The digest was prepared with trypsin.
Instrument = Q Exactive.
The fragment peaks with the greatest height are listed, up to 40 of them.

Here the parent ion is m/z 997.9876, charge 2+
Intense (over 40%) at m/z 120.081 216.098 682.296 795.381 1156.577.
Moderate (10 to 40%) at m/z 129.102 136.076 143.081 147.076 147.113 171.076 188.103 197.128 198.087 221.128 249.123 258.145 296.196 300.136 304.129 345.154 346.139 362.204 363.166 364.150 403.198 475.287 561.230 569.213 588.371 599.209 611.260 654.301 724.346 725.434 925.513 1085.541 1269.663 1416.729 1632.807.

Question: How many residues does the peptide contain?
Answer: The peptide has 17 residues.

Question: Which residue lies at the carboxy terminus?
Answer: The residue is lysine (K).

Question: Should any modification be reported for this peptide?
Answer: Yes, as follows: carbamidomethylation on C9.

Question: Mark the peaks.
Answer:
- y1 +K, 147.113
- y3 +SQ, 362.204
- y4 +I, 475.287
- y5 +L, 588.371
- y6 +H, 725.434
- y8 +AE, 925.513
- y9 +C[+57.0215], 1085.541
- y10 +A, 1156.577
- y11 +I, 1269.663
- y12 +F, 1416.729
- y14 +TD, 1632.807
- b2 +NT, 216.098
- b3 +F, 363.166
- y1-H2O, 129.102
- y2-NH3, 258.145
- b2-H2O, 198.087
- b3-H2O, 345.154
- b3-NH3, 346.139
- b5-H2O, 561.230
- a2, 188.103
- internal TF-CO, 221.128
- internal TF, 249.123
- internal FTD, 364.150
- F immonium, 120.081

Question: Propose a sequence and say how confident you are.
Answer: NTFTDFIAC[+57.0215]AEHLISQK - firm

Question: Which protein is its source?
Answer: Protease II (ptrB, Q73KS7), residues 508 to 524.